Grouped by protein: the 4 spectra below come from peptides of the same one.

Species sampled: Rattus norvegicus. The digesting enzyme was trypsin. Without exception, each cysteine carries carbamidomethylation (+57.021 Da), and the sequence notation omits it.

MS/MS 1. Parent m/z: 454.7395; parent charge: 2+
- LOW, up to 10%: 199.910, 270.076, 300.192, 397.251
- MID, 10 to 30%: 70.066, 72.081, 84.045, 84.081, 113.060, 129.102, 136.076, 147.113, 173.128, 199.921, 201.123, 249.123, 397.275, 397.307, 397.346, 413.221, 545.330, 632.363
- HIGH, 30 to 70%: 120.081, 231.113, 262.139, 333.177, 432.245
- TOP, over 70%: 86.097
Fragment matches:
72.081	imm(V)
84.045	imm(E-18)
84.081	imm(K-17)
86.097	imm(L/I)
120.081	imm(F)
129.102	y1-18
147.113	y1
173.128	SL-28 internal
201.123	SL internal
249.123	a2
262.139	y2
300.192	SLV internal
333.177	y3
432.245	y4
545.330	y5
632.363	y6
Proposed sequence: EFSLVADK - 0.99

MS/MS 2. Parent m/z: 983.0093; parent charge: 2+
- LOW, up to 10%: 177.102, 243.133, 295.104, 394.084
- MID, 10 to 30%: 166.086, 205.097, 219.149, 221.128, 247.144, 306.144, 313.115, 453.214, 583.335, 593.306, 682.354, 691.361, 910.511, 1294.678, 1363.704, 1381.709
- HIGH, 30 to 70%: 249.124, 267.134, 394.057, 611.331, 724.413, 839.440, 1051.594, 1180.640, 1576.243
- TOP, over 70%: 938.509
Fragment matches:
166.086	y1
177.102	GF-28 internal
205.097	GF internal
219.149	a2
243.133	LE internal
247.144	b2
249.124	y2-18
267.134	y2
306.144	GFT internal
453.214	y4-18
583.335	a5
611.331	b5
682.354	b12-18^2
691.361	b12^2
724.413	b6
839.440	b7
910.511	a8
938.509	b8
1051.594	b9
1180.640	b10
1294.678	b11
1363.704	b12-18
1381.709	b12
Proposed sequence: VFVQHIDVLENSLGFTF - 0.99

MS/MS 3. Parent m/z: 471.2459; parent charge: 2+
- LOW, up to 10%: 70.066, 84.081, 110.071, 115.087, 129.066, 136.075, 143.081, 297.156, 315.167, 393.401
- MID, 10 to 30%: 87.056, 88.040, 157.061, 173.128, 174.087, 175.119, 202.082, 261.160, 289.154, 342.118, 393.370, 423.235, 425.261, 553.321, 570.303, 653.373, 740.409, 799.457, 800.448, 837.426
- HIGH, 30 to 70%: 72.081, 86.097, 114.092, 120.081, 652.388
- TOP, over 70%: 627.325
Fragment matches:
86.097	imm(L/I)
87.056	a1
120.081	imm(F)
174.087	a2
175.119	y1
202.082	b2
297.156	b3-18
315.167	b3
423.235	y3
570.303	y4
627.325	y5
740.409	y6
Proposed sequence: NSLGFTFR - 0.99

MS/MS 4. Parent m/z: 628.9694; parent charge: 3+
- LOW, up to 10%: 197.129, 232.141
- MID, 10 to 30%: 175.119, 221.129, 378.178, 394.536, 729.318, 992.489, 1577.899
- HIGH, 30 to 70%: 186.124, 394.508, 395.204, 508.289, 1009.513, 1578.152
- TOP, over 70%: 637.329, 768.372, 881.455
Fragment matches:
175.119	y1
186.124	a2
232.141	y2
378.178	y3-17
395.204	y3
508.289	y4
637.329	y5
729.318	b7
768.372	y6
881.455	y7
992.489	y8-17
1009.513	y8
Proposed sequence: NVNNGETFQLMELYGR - 0.99

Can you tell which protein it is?
Alpha-2u globulin (Obp3, Q63213).

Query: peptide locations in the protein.
VFVQHIDVLENSLGFTF (59-75), NSLGFTFR (69-76), EFSLVADK (85-92), NVNNGETFQLMELYGR (126-141).

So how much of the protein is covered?
42 of 181 residues; coverage 23%.